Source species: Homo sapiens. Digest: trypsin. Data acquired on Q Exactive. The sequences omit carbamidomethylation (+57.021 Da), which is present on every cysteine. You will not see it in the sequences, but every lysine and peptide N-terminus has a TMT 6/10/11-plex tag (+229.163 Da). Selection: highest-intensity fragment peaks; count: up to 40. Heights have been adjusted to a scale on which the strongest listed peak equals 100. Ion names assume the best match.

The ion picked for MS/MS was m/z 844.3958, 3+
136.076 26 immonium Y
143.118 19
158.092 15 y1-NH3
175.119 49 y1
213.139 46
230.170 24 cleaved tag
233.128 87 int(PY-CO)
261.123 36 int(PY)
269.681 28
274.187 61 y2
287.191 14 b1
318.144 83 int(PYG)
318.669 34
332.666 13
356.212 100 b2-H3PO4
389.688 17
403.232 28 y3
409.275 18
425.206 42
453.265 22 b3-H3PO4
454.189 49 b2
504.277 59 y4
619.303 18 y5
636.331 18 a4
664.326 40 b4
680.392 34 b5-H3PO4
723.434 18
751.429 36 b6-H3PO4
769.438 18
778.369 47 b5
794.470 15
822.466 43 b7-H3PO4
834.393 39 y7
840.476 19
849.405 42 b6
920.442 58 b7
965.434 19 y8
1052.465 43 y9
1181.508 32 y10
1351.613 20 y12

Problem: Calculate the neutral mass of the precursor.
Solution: 2530.166 Da, calculated as (m/z − 1.00728) × 3.

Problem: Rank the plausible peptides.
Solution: GS(ph)PLNAAPYGIESMSQDTEVR
ID confidence: 99%

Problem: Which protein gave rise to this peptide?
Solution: Tyrosine-protein phosphatase non-receptor type 1 (PTPN1, P18031), residues 351 to 371.

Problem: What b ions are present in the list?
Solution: b1, b2, b4, b5, b6 and b7.